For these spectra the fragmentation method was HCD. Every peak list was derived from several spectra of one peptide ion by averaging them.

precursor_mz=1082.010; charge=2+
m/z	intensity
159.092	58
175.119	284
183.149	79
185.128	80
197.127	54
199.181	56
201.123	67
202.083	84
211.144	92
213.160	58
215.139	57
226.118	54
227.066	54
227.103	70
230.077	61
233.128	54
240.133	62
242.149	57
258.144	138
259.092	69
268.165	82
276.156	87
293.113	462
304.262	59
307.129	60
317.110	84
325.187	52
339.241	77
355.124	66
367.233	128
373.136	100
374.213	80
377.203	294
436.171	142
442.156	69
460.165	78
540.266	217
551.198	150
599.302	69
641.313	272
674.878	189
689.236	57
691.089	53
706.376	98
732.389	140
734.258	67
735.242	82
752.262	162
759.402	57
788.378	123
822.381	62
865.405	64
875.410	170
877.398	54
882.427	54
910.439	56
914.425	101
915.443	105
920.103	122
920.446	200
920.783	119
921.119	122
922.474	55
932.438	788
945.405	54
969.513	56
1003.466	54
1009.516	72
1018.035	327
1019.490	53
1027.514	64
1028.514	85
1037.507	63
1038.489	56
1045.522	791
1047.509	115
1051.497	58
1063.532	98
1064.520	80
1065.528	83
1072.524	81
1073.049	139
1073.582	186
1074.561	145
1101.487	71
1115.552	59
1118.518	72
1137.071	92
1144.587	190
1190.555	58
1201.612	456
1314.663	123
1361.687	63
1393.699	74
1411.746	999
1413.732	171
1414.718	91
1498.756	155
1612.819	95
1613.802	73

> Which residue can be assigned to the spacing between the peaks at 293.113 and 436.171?
The observed gap, 143.058, agrees with the residue mass of glutamate (E) with methylation, 143.058.

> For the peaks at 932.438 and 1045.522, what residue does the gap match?
Observed difference: 113.084. Matching residue: leucine or isoleucine (L/I). Residue mass: 113.084.

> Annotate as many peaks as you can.
276.156 [y2 +EK], 377.203 [y3 +T], 540.266 [y4 +Y], 641.313 [y5 +T], 788.378 [y6 +F], 875.410 [y7 +S], 932.438 [y8 +G], 1045.522 [y9 +I], 1144.587 [y10 +V], 1201.612 [y11 +G], 1411.746 [y13 +PL], 706.376 [y13^2], 1612.819 [y15 +NS], 293.113 [b2 +YE], 436.171 [b3 +E(me)], 551.198 [b4 +D], 258.144 [y2-H2O], 914.425 [y8-H2O], 1027.514 [y9-H2O], 734.258 [b6-H2O], 735.242 [b6-NH3], 1101.487 [b10-NH3], 183.149 [int PL-CO], 202.083 [int NS], 211.144 [int PL], 213.160 [int VI], 230.077 [int DN], 259.092 [int E(me)D], 268.165 [int PLG], 317.110 [int DNS], 355.124 [int E(me)DN-H2O], 367.233 [int PLGV], 373.136 [int E(me)DN], 460.165 [int E(me)DNS], 915.443 [y8-H2O iso1], 1613.802 [y15 iso1]

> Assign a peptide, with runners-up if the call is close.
{"YEE(me)DNSPLGVIGSFTYTEK": "85%", "YE(me)EDNSPLGVIGSFTYTEK": "10%"}

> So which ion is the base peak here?
m/z 1411.746 represents y13, namely the last 13 residues (PLGVIGSFTYTEK), charge 1+.